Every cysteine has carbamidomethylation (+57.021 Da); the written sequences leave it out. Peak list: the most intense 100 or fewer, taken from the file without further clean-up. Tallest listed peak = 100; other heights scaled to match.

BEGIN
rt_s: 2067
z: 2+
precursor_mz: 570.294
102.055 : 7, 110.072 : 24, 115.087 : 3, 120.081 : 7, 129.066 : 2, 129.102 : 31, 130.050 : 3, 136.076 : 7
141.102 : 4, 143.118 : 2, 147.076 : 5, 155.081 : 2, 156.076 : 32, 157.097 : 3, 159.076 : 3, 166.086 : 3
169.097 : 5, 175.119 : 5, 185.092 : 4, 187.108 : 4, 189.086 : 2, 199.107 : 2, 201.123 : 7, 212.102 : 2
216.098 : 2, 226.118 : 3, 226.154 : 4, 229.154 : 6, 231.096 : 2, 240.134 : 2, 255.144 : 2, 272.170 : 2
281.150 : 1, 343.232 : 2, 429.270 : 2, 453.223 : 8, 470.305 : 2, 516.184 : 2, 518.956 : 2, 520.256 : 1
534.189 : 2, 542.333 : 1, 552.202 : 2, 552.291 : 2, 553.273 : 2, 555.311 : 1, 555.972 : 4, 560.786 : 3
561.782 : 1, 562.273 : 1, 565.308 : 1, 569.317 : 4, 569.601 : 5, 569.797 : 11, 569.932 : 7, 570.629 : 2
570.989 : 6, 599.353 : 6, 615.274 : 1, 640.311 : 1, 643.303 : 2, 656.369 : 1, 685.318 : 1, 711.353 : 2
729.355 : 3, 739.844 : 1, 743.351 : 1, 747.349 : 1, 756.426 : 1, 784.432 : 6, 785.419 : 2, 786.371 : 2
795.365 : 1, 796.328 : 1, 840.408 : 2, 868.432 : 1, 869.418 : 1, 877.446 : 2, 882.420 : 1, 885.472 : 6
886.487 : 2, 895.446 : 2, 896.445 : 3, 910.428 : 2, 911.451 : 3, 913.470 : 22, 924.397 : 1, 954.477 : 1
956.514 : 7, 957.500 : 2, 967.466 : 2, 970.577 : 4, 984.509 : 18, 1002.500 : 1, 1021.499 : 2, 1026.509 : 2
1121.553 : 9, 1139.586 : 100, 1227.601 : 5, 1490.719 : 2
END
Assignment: RSLLEGQEAH, high
Modifications: none; Molecular formula: C47H78N16O17; Calculated mass: 1138.5731 Da; Intensity explained: 46%; Cleavages seen: 7 of 9; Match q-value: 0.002; Protein: Keratin, type I cytoskeletal 19 (Krt19, P19001); Protein positions: 384-393; Species: Mus musculus; Precursor neutral mass: 1138.573 Da
Peak labels: {"102.06": "immonium E", "110.07": "immonium H", "156.08": "y1", "470.31": "b4", "561.78": "parent-NH3++", "599.35": "b5", "656.37": "b6", "784.43": "b7", "885.47": "a8", "896.45": "y8", "913.47": "b8", "956.51": "a9", "984.51": "b9", "1139.59": "parent"}

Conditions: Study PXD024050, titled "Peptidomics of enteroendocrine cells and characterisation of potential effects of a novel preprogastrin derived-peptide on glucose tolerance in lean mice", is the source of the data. Material from Mus musculus was analysed. The peptides went into the measurement without being digested by a protease. The instrument used was Q Exactive.